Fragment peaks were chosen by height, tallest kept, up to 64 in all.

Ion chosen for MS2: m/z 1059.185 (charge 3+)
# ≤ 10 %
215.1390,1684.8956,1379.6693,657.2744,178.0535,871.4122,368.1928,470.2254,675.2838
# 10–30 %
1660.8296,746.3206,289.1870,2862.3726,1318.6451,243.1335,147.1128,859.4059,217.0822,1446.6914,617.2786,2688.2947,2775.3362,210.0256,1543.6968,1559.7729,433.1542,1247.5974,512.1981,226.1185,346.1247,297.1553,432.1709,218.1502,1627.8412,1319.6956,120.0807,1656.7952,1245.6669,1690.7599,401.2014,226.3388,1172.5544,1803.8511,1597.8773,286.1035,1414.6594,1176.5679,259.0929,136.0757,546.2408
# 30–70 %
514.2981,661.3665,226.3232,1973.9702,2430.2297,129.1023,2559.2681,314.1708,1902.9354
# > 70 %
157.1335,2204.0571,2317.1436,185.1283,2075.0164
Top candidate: ALESSEELLETANQTLQAADREDFPQAAK
Conf.: 99%
Competing matches: none in contention
Modifications: none
Matched intensity: 80%
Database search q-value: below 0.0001
Protein match: Fibronectin type III and SPRY domain-containing protein 1 (Fsd1, A0A9K3Y875)
Residues: 90-118
Residues the ladder does not order: A1-L2, N13-Q14, D20-D23, P25-Q26
Annotation: 120.0807 imm F | 129.1023 y1-H2O | 147.1128 y1 | 157.1335 a2 | 185.1283 b2 | 215.1390 int. TL | 217.0822 int. ES | 218.1502 y2 | 226.1185 int. PQ | 243.1335 int. LE | 259.0929 int. EE | 289.1870 y3 | 297.1553 int. PQA | 314.1708 b3 | 346.1247 int. SEE | 368.1928 int. PQAA | 401.2014 b4 | 433.1542 int. ESSE | 470.2254 b5-H2O | 514.2981 y5 | 617.2786 b6 | 661.3665 y6 | 746.3206 b7 | 859.4059 b8 | 1176.5679 y10 | 1247.5974 y11 | 1318.6451 y12 | 1379.6693 y25-NH3²⁺ | 1446.6914 y13 | 1559.7729 y14 | 1660.8296 y15 | 1902.9354 y17 | 1973.9702 y18 | 2075.0164 y19 | 2204.0571 y20 | 2317.1436 y21 | 2430.2297 y22 | 2559.2681 y23 | 2688.2947 y24 | 2775.3362 y25 | 2862.3726 y26

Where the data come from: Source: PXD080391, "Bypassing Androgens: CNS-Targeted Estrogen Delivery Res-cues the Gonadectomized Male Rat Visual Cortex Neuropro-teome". The sample was sourced from Rattus norvegicus. The sample: strain: Brown Norway; material: visual cortex. Enzymatic digestion was performed using trypsin. MS used: Orbitrap Exploris 480.